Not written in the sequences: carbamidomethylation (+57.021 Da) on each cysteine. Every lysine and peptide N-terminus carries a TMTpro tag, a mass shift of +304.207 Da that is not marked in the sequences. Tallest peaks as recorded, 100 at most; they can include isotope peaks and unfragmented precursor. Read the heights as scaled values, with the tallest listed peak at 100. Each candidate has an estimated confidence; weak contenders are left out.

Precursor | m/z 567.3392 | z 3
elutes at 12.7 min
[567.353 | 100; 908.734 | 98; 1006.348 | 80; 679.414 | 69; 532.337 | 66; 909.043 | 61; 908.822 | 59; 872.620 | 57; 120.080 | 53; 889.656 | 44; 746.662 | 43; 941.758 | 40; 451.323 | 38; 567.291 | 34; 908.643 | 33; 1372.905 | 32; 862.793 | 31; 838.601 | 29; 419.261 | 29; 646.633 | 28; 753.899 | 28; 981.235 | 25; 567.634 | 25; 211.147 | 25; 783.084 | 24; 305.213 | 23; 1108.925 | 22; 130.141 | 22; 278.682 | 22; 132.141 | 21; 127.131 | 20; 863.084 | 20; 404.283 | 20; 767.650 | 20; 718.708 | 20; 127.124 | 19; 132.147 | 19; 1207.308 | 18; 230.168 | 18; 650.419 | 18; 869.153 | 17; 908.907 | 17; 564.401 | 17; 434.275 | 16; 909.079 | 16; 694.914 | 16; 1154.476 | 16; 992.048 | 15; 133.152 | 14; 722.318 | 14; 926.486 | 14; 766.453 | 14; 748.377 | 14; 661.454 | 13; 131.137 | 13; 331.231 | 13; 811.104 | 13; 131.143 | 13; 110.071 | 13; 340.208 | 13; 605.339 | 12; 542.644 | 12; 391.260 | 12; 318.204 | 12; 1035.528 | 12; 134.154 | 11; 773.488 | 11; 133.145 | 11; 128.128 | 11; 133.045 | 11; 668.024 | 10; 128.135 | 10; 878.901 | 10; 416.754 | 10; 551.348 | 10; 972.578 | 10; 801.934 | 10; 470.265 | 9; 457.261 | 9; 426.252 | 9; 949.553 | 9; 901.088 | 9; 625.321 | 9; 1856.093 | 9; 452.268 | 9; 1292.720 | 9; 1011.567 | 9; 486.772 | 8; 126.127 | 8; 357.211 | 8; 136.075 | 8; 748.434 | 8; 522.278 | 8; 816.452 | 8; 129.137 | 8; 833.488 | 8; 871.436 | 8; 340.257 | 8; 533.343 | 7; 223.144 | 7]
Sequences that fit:
* NIFSCLPLK, confident, 99%
Theoretical neutral mass: 1698.9988 Da; Error: -1.8 ppm; Intensity explained: 27%; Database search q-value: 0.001; Observed mass: 1698.996 Da
Labelled peaks: [(451.323, "y1"), (564.401, "y2"), (661.454, "y3"), (331.231, "y3++"), (419.261, "b1"), (532.337, "b2"), (679.414, "b3"), (766.453, "b4"), (926.486, "b5"), (748.434, "b4-H2O"), (391.260, "a1"), (120.080, "Imm-F"), (133.045, "Imm-C(cam)"), (126.127, "reporter ion"), (127.124, "reporter ion"), (127.131, "reporter ion"), (128.128, "reporter ion"), (128.135, "reporter ion"), (129.137, "reporter ion"), (130.141, "reporter ion"), (131.137, "reporter ion"), (131.143, "reporter ion"), (132.141, "reporter ion"), (132.147, "reporter ion"), (133.145, "reporter ion"), (133.152, "reporter ion"), (134.154, "reporter ion"), (533.343, "b2 13C")]

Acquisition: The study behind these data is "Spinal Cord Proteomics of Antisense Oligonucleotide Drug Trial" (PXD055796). Material from Homo sapiens was analysed. Sample details: run type: fraction series; material: spinal cord tissue; extract: high-pH reversed-phase peptide fraction; fraction: 43. The protein sample was treated with trypsin for digestion. These are HCD spectra acquired on Orbitrap Astral.